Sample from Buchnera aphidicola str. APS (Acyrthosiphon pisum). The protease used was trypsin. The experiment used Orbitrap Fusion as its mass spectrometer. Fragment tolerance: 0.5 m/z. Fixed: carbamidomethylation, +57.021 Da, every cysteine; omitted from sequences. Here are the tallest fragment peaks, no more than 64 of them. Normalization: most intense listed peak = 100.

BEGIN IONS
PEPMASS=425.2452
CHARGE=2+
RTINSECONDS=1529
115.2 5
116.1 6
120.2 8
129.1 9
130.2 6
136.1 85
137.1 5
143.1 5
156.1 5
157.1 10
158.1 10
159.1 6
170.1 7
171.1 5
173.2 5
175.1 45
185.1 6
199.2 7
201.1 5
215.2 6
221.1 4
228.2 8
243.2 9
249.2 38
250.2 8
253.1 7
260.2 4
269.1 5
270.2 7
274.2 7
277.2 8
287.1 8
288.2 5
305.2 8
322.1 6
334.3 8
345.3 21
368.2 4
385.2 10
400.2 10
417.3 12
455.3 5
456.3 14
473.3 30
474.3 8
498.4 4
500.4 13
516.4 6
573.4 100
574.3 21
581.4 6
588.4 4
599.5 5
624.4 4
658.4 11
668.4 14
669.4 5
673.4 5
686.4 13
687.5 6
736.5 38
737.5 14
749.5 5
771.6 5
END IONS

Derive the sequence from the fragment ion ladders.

The 2+ precursor ion, m/z 425.2452, has neutral mass 848.476 Da.

y fragments, read from the C-terminus, starting with one water and one proton (19.018):
y1 175.1: +156.1 = R
y3 417.3: +242.2 = a gap that could be E + L/I, or K/Q + N
y4 516.4: +99.1 = V
y5 573.4: +57.0 = G
y6 736.5: +163.1 = Y
Final y -> MH+: 113.0 = L/I

b ladder (N-terminus first), start = proton (1.007):
b2 277.2: +276.2 = a gap that could be E + F, or E + M(+15.99), or L/I + Y
b3 334.3: +57.1 = G

What the steps support is LYGV[242.2]R; they leave the rest open. Each L may be isoleucine.

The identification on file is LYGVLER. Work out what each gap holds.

242.2 = LE (calculated 242.127)
Calculated mass 848.476 Da; observed 848.476 Da.

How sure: 0.98
Interpreted peaks:
- y1, 175.1
- y3, 417.3
- y4, 516.4
- y5, 573.4
- y6, 736.5
- b2, 277.2
- b3, 334.3
- y1-H2O, 157.1
- y3-NH3, 400.2
- y4-H2O, 498.4
- a2, 249.2
- imm(Y), 136.1
- y5 iso1, 574.3
- y6 iso1, 737.5